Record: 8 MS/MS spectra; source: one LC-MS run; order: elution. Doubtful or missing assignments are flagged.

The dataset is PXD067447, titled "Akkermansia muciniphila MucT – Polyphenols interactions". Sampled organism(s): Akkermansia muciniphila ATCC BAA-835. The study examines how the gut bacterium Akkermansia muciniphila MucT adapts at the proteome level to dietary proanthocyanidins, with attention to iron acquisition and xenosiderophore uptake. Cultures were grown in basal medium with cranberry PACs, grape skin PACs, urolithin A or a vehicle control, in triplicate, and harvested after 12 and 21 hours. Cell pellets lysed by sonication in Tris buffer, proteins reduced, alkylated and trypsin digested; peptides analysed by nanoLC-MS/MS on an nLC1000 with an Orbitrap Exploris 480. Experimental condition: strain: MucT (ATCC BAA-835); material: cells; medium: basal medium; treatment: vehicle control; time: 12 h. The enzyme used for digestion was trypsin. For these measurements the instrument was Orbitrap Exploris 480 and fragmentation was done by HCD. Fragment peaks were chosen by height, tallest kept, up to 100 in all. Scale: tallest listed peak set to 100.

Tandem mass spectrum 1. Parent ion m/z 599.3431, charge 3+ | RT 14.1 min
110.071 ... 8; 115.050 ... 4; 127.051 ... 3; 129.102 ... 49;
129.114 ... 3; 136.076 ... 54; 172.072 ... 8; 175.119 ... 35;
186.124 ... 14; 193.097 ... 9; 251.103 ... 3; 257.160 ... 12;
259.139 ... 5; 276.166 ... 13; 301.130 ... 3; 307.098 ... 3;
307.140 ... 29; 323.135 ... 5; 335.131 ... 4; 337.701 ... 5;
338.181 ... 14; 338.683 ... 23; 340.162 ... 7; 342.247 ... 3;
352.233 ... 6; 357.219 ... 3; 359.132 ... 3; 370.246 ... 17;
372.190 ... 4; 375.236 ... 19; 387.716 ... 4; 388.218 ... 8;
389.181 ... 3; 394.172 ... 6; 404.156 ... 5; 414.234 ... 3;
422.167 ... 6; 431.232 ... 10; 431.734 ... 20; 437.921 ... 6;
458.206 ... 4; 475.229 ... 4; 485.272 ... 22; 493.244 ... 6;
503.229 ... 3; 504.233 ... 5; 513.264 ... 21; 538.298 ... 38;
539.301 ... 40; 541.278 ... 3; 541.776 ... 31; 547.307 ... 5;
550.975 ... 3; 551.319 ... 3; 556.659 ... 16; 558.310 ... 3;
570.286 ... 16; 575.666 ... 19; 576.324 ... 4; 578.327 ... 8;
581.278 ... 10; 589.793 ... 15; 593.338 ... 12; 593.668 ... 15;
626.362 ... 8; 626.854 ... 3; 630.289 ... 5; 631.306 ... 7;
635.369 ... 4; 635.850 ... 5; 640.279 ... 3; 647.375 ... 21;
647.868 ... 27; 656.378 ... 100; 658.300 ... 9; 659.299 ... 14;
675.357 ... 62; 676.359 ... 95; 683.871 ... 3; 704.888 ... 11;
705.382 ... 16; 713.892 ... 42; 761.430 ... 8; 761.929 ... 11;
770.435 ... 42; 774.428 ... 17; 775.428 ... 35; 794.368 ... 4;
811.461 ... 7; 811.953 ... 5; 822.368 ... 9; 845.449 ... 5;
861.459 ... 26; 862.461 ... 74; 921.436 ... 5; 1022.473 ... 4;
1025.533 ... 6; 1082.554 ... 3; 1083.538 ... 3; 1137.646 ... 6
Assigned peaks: 129.114 (Imm-R), 175.119 (y1), 257.160 (b3), 337.701 (y5²⁺), 342.247 (a4), 352.233 (b4-H2O), 370.246 (b4), 414.234 (int(GKID)), 485.272 (b5), 556.659 (y14³⁺), 575.666 (y15³⁺), 593.338 (precursor-H2O³⁺), 593.668 (precursor-NH3³⁺), 647.375 (y11-H2O²⁺), 647.868 (y11-NH3²⁺), 656.378 (y11²⁺), 704.888 (y12-H2O²⁺), 705.382 (y12-NH3²⁺), 713.892 (y12²⁺), 761.430 (y13-H2O²⁺), 761.929 (y13-H2O²⁺ 13C), 770.435 (y13²⁺), 811.461 (b15²⁺)
Best hit: AGKIDPVIGRDTEIRR, 90%
Modified residues: none; Precursor mass error: +0.6 ppm; Explained intensity: 31%; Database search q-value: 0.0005; Protein: Chaperone protein ClpB (clpB, B2UQD4)

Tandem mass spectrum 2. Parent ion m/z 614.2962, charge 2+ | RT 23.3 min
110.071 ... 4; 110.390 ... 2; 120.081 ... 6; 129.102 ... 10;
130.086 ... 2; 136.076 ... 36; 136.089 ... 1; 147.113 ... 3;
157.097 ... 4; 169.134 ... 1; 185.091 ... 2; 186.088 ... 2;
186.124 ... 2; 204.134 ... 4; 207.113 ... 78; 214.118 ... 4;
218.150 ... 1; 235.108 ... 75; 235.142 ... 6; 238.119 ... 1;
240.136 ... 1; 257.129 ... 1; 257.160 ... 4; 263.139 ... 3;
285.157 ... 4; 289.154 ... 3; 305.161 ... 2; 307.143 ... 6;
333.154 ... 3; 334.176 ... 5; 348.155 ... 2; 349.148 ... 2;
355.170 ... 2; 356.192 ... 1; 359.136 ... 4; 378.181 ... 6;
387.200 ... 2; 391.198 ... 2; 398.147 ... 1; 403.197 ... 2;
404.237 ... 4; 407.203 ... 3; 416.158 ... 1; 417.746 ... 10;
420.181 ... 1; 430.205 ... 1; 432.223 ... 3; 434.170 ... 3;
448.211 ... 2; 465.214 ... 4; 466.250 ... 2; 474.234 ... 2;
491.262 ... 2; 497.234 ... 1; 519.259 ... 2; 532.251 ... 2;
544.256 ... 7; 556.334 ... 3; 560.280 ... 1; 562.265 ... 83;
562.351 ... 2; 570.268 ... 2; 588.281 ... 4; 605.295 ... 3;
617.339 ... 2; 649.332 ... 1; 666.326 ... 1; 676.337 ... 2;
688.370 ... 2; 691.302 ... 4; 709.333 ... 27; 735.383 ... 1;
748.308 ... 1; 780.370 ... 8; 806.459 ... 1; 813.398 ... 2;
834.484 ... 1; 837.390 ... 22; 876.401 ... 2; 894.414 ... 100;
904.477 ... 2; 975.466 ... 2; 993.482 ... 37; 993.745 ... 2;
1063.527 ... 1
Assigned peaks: 120.081 (Imm-F), 129.102 (y1-H2O), 130.086 (y1-NH3), 136.076 (Imm-Y), 147.113 (y1), 157.097 (int(VG)), 185.091 (int(PS)), 186.088 (int(GGA)), 186.124 (y2-H2O), 204.134 (y2), 207.113 (a2), 214.118 (int(VGG)), 235.108 (b2), 235.142 (int(YV-CO)), 263.139 (int(YV)), 285.157 (int(VGGA)), 307.143 (y3), 333.154 (int(GGAF)), 334.176 (b3), 355.170 (y7²⁺), 359.136 (int(PSAC)), 378.181 (y4), 391.198 (b4), 403.197 (int(AFPS)), 416.158 (int(PSACG)), 430.205 (b5-H2O), 465.214 (y5), 491.262 (a6), 519.259 (b6), 544.256 (y6-H2O), 562.265 (y6), 570.268 (y12-NH3²⁺), 605.295 (precursor-H2O²⁺), 666.326 (b7), 709.333 (y7), 780.370 (y8), 837.390 (y9), 876.401 (y10-H2O), 894.414 (y10), 975.466 (y11-H2O), 993.482 (y11)
Best hit: AYVGGAFPSACGK, 99%
Modified residues: none; Precursor mass error: +2.0 ppm; Explained intensity: 86%; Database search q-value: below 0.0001; Protein: Phosphoenolpyruvate carboxykinase [GTP] (pckG, B2URF0)

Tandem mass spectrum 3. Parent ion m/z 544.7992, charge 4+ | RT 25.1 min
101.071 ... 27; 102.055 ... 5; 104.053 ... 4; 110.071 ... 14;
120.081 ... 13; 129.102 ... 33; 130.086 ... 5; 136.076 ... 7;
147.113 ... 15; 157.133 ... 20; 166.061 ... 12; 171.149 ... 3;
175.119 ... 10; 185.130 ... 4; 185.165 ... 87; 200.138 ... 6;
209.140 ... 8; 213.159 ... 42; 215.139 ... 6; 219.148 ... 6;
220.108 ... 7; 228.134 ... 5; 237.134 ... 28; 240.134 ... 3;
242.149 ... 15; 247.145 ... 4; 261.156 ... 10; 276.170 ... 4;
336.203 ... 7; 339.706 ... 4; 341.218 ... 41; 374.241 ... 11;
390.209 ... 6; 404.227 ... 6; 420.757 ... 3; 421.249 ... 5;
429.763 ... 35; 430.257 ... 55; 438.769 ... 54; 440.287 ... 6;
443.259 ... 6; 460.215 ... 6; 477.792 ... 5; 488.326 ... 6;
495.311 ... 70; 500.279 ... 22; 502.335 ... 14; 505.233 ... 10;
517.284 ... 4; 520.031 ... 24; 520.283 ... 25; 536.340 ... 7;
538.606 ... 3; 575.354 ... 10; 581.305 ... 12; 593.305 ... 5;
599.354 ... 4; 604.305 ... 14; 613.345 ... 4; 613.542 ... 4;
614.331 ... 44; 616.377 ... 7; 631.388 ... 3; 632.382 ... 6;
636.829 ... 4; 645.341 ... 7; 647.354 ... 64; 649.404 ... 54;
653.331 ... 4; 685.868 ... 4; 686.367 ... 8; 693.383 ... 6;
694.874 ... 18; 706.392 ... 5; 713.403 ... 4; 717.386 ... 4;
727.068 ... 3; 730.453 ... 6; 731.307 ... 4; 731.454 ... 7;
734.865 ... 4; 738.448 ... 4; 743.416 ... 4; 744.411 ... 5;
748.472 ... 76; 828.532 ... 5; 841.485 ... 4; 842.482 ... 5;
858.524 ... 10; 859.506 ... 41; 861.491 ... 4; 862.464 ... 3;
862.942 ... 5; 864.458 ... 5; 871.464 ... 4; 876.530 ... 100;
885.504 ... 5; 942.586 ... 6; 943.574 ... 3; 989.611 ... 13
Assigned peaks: 110.071 (Imm-H), 175.119 (y1), 209.140 (a2), 237.134 (b2), 276.170 (y2), 336.203 (b3), 500.279 (y13³⁺), 520.031 (y19⁴⁺), 520.283 (y19⁴⁺ 13C), 581.305 (y16³⁺), 614.331 (y17³⁺), 647.354 (y18³⁺), 717.386 (b14²⁺), 743.416 (y6), 862.942 (y16-NH3²⁺), 871.464 (y16²⁺)
Best hit: VHVVGADGTGRDRIPAWITR, 90%
Modified residues: none; Precursor mass error: +0.7 ppm; Explained intensity: 19%; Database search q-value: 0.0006; Protein: 1,4-alpha-glucan branching enzyme (Amuc_1751, B2UML3)
Likely also present: VLQVFKLNK (2+, m/z 544.85): 147.113 (y1), 213.159 (b2), 261.156 (y2), 341.218 (b3), 374.241 (y3), 440.287 (b4), 502.335 (y4), 649.404 (y5), 748.472 (y6), 828.532 (b7), 876.530 (y7), 989.611 (y8)

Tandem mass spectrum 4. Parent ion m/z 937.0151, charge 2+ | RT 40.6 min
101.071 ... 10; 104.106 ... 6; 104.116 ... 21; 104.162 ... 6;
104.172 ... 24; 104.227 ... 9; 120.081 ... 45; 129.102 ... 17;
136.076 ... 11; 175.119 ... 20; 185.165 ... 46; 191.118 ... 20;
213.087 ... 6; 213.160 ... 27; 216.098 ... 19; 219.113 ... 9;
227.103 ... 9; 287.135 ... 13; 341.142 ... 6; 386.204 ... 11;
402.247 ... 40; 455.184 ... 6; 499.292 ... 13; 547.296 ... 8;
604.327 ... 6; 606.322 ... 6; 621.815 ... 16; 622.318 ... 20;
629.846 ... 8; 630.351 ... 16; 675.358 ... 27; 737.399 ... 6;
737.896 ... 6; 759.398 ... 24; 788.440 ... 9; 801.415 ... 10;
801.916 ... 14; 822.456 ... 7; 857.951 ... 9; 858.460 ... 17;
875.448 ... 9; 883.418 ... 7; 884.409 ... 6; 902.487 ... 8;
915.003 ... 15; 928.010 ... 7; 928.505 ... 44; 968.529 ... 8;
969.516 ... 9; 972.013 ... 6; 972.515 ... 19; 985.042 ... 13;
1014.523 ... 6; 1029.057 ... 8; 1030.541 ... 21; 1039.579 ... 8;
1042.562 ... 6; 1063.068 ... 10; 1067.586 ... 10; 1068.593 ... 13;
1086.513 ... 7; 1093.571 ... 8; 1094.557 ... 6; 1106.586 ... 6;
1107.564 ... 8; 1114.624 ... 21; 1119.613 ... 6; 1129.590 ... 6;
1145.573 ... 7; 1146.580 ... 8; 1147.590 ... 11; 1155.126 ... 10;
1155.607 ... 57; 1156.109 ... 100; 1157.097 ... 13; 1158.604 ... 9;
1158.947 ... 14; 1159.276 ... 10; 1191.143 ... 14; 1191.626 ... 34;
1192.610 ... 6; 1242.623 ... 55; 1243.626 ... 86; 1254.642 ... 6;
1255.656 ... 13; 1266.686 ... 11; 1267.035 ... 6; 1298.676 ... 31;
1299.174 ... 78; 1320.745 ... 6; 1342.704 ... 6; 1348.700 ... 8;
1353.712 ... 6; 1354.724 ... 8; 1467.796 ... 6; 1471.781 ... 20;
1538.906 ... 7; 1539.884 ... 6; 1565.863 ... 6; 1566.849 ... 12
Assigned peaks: 120.081 (Imm-F), 175.119 (y1), 402.247 (y4), 630.351 (y6), 759.398 (y7), 928.010 (precursor-H2O²⁺), 928.505 (precursor-NH3²⁺), 1114.624 (b10), 1471.781 (b13)
Best hit: RTAPSLIFIDEIDAVGR, 90%
Modified residues: none; Precursor mass error: +2.7 ppm; Explained intensity: 15%; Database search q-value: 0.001; Protein: ATP-dependent zinc metalloprotease FtsH (ftsH, B2UMY1)
Likely also present: IVSQAPEDRPILFVPDQNLGAWVSR (3+, m/z 936.50): 213.160 (b2), 547.296 (y4), 675.358 (y6), 788.440 (y7), 902.487 (y8), 1030.541 (y9), 1145.573 (y10), 1242.623 (y11), 1565.863 (b14)

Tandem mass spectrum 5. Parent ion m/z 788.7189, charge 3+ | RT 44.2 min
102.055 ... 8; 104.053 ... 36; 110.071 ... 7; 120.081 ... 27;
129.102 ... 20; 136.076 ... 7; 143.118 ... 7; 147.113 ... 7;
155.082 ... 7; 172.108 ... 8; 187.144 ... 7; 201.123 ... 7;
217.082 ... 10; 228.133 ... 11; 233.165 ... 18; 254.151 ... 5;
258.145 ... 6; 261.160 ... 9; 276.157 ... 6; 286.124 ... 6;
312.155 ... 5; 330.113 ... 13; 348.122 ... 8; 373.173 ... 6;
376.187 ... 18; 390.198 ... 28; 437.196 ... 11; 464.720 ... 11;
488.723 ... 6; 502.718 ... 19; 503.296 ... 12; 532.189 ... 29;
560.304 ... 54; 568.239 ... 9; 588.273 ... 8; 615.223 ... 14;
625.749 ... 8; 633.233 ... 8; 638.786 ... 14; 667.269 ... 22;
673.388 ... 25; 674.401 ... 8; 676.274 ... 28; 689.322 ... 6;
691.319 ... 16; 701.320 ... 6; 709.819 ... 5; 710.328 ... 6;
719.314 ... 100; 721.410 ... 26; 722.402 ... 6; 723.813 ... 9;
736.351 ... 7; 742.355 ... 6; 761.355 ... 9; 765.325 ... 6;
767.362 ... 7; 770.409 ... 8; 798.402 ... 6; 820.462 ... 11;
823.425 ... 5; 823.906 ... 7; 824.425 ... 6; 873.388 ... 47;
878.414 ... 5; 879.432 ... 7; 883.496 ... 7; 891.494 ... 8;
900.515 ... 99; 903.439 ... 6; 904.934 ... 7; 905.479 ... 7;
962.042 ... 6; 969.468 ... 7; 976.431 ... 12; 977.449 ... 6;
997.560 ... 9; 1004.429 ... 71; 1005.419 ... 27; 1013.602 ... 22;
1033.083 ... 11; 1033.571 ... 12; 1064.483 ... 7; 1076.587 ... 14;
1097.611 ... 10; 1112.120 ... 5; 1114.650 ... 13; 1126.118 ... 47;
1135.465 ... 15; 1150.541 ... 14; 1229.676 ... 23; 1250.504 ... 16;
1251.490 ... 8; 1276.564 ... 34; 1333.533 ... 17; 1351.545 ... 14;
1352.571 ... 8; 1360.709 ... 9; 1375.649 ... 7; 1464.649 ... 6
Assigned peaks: 102.055 (Imm-E), 104.053 (Imm-M), 129.102 (y1-H2O), 147.113 (y1), 155.082 (int(PG)), 217.082 (int(ES)), 228.133 (int(LN)), 258.145 (y2-H2O), 276.157 (y2), 286.124 (b6-NH3²⁺), 330.113 (int(ESM-H2O)), 348.122 (int(ESM)), 373.173 (y3-NH3), 390.198 (y3), 437.196 (b9²⁺), 502.718 (b10²⁺), 532.189 (int(PGMMD)), 560.304 (y5), 568.239 (b11²⁺), 588.273 (b6), 625.749 (b12²⁺), 633.233 (int(PGMMDT)), 667.269 (b13-H2O²⁺), 673.388 (y6), 676.274 (b13²⁺), 691.319 (a7), 719.314 (b7), 723.813 (b14-H2O²⁺), 770.409 (y7-NH3), 823.425 (y15²⁺), 873.388 (b9), 883.496 (y8-NH3), 900.515 (y8), 976.431 (a10), 1004.429 (b10), 1013.602 (y9), 1097.611 (y10-NH3), 1114.650 (y10), 1135.465 (b11), 1229.676 (y11), 1250.504 (b12), 1333.533 (b13-H2O), 1351.545 (b13), 1360.709 (y12)
Best hit: SGARESMPGMMDTILNLGLNEK, 99%
Modified residues: none; Precursor mass error: +2.8 ppm; Explained intensity: 61%; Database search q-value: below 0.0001; Protein: Pyruvate, phosphate dikinase (Amuc_1974, B2UNS1)

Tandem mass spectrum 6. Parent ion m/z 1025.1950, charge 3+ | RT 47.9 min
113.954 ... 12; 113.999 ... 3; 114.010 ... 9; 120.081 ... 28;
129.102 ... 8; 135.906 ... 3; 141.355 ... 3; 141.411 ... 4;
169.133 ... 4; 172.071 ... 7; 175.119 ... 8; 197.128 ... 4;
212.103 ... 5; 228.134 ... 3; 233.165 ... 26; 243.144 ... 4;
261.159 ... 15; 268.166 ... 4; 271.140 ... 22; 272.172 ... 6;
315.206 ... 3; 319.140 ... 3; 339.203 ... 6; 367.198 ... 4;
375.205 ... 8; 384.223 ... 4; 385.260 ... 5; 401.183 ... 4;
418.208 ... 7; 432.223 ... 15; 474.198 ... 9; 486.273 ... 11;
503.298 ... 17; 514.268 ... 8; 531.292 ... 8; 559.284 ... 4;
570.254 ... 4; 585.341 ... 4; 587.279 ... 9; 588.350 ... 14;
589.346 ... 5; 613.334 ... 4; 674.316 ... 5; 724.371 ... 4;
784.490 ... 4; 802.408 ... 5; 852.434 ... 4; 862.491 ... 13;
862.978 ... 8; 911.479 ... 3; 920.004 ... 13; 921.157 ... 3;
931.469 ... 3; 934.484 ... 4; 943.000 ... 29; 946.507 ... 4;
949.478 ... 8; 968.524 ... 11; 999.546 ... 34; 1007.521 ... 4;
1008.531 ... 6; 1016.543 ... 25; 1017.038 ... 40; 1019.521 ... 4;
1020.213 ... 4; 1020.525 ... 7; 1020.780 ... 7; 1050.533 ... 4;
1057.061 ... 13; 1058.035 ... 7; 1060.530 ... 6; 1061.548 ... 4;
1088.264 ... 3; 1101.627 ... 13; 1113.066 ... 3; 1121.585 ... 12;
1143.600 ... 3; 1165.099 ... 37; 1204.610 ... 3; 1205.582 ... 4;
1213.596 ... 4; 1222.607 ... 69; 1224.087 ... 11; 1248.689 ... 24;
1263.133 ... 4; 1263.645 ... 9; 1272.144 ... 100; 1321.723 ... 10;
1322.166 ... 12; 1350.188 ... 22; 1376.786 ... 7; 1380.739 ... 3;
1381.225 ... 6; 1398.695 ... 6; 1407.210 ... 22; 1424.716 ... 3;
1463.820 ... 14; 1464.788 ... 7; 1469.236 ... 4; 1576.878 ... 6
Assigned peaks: 120.081 (Imm-F), 172.071 (int(NG)), 175.119 (y1), 228.134 (int(LN)), 233.165 (a2), 261.159 (b2), 271.140 (int(NGV)), 375.205 (b3), 384.223 (int(LNGV)), 432.223 (b4), 503.298 (a5), 514.268 (b5-NH3), 531.292 (b5), 588.350 (y5), 613.334 (b6-NH3), 724.371 (y12²⁺), 934.484 (y16-NH3²⁺), 943.000 (y16²⁺), 999.546 (y17²⁺), 1019.521 (precursor-NH3³⁺), 1057.061 (y18²⁺), 1113.066 (b20-H2O²⁺), 1121.585 (y19²⁺), 1165.099 (y20²⁺), 1204.610 (y10), 1213.596 (y21-H2O²⁺), 1222.607 (y21²⁺), 1263.133 (y22-H2O²⁺), 1263.645 (y22-NH3²⁺), 1272.144 (y22²⁺), 1350.188 (y24²⁺), 1398.695 (y25-NH3²⁺), 1407.210 (y25²⁺)
Best hit: FLNGVVDSEDLPLNISREMLQDNSLVR, 99%
Modified residues: none; Precursor mass error: +2.7 ppm; Explained intensity: 54%; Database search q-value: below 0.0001; Protein: Chaperone protein HtpG (htpG, B2UP42)

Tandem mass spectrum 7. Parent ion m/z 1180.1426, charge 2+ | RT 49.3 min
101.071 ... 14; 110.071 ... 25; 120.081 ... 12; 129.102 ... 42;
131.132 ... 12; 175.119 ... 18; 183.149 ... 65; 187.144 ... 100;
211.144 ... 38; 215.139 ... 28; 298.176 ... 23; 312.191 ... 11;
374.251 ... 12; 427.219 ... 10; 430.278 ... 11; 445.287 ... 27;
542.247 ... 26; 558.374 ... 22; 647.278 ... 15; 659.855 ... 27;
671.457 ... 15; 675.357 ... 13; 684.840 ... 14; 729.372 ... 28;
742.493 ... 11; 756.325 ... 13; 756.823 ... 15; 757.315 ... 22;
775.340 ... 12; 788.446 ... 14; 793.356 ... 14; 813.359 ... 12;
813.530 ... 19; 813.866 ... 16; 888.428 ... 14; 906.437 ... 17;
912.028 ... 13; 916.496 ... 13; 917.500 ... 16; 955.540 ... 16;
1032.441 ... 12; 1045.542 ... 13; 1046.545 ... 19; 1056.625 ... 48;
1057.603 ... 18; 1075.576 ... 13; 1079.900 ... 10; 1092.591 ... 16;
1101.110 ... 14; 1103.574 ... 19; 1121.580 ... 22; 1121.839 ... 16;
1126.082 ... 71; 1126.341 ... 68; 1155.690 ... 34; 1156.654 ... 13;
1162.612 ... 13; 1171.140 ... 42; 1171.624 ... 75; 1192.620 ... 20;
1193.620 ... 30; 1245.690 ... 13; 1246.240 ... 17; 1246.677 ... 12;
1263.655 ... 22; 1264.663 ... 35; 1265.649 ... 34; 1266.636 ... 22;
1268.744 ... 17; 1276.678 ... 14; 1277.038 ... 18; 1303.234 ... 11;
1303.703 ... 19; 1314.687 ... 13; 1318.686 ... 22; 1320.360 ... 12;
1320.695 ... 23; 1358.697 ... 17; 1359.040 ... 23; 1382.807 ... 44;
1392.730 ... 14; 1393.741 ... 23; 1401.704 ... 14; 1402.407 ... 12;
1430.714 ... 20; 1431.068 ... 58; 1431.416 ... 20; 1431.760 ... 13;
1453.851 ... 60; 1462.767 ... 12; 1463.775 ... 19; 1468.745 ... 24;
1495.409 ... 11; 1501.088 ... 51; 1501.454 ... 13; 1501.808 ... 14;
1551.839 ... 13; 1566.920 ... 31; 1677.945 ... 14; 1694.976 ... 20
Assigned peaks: 101.071 (Imm-Q), 120.081 (Imm-F), 129.102 (y1-H2O), 374.251 (y3), 445.287 (y4), 558.374 (y5), 647.278 (b8-H2O), 671.457 (y6), 742.493 (y7), 775.340 (b9-H2O), 793.356 (b9), 813.530 (y8), 888.428 (b10-H2O), 906.437 (b10), 912.028 (y18²⁺), 955.540 (y19²⁺), 1056.625 (y10), 1057.603 (y21²⁺), 1092.591 (y22-NH3²⁺), 1101.110 (y22²⁺), 1155.690 (y11), 1171.140 (precursor-H2O²⁺), 1171.624 (precursor-NH3²⁺), 1268.744 (y12), 1382.807 (y13), 1453.851 (y14), 1566.920 (y15), 1677.945 (y16-NH3), 1694.976 (y16)
Best hit: GTSGFSGAQLANLVNEAALLAARK, 99%
Modified residues: none; Precursor mass error: +2.2 ppm; Explained intensity: 31%; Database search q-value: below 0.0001; Protein: ATP-dependent zinc metalloprotease FtsH (ftsH, B2UMY1)

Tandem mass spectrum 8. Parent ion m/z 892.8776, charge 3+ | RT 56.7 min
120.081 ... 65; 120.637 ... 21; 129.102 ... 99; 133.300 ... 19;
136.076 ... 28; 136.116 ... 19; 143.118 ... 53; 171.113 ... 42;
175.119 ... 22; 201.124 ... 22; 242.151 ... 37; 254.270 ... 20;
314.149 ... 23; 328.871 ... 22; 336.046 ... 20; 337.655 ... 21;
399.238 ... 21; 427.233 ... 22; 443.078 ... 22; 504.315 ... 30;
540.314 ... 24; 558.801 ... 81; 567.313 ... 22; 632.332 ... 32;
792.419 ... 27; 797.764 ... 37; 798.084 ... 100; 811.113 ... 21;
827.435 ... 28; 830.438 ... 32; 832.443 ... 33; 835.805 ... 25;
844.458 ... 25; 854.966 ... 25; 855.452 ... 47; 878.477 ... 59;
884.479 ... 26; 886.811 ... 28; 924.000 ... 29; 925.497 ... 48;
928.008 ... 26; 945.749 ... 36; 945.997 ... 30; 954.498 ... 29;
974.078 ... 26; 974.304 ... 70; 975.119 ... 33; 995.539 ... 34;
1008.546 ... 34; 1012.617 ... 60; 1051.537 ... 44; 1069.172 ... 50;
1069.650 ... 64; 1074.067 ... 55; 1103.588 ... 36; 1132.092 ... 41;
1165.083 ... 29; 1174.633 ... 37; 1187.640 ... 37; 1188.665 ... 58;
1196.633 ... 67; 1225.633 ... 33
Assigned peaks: 120.081 (Imm-F), 129.102 (y1-H2O), 143.118 (a2), 171.113 (b2), 242.151 (b3), 399.238 (a5), 427.233 (b5), 504.315 (y4), 540.314 (b6), 1012.617 (y20²⁺), 1069.172 (y21²⁺)
Best hit: LGANAILGVSLAVAKAAAIQLNLPLFK, 60%